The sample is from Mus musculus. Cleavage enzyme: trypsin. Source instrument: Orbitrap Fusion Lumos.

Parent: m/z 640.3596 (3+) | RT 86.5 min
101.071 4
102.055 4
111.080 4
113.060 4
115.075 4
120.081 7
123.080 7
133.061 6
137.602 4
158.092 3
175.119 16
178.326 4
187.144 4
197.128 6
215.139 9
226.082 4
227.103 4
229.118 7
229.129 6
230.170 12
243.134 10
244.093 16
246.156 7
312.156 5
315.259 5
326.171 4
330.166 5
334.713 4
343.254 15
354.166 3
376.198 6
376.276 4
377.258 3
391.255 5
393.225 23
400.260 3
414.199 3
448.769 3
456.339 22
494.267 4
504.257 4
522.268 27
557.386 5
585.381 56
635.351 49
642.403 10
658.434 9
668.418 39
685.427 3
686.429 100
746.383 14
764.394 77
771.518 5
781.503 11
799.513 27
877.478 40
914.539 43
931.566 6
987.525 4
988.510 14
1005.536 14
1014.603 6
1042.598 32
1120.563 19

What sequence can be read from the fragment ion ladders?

Precursor neutral mass is 1918.057 Da (m/z 640.3596, charge state 3+).

y ions in order from the C-terminus, measured from water plus a proton (19.018):
y1 175.119: +156.101 = R
y2 246.156: +71.037 = A
y3 393.225: +147.069 = F
y4 522.268: +129.043 = E
y5 635.351: +113.083 = L/I
y6 764.394: +129.043 = possibly E
y7 877.478: +113.084 = L/I
y8 1005.536: +128.058 = Q
y9 1120.563: +115.027 = D
MH+ - last y ion: 798.50 = a stretch that the mass alone does not identify

Take a proton (1.007) as the start and read the b series from the N-terminus:
b1 343.254: +342.247 = L/I with the terminal +229.16
b2 456.339: +113.085 = L/I
b3 585.381: +129.042 = E
b4 686.429: +101.048 = T
b5 799.513: +113.084 = L/I
b6 914.539: +115.026 = D
b7 1042.598: +128.059 = Q

The steps fix [+229.1629]-LLETLDQL<gap 129.043>LEFAR, where a mass stands for residues that they leave open. Any L could be I.

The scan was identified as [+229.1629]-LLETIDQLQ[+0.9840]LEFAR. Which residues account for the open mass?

129.043 = Q[+0.9840] (calculated 129.043)
The peptide's calculated mass is 1918.061 Da.

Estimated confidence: 0.99
Fragment ions: 686.429 -> b4, 764.394 -> y6, 585.381 -> b3, 635.351 -> y5, 914.539 -> b6, 877.478 -> y7, 668.418 -> b4-H2O, 1042.598 -> b7, 522.268 -> y4, 799.513 -> b5, 393.225 -> y3, 456.339 -> b2, 1120.563 -> y9, 175.119 -> y1, 244.093 -> internal-DQ, 343.254 -> b1, 746.383 -> y6-H2O, 988.510 -> y8-NH3, 1005.536 -> y8, 230.170 -> tag ion, 781.503 -> b5-H2O, 243.134 -> internal-LE, 215.139 -> internal-TI, 658.434 -> a4, 120.081 -> imm F, 246.156 -> y2, 229.118 -> internal-ID, 376.198 -> y3-NH3, 197.128 -> internal-TI-H2O, 1014.603 -> a7, 229.129 -> y2-NH3, 771.518 -> a5, 312.156 -> internal-TID-H2O, 330.166 -> internal-TID, 557.386 -> a3, 315.259 -> a1, 187.144 -> internal-TI-CO, 101.071 -> imm Q, 102.055 -> imm E, 494.267 -> y8-H2O(2+), 504.257 -> y4-H2O, 987.525 -> y8-H2O, 158.092 -> y1-NH3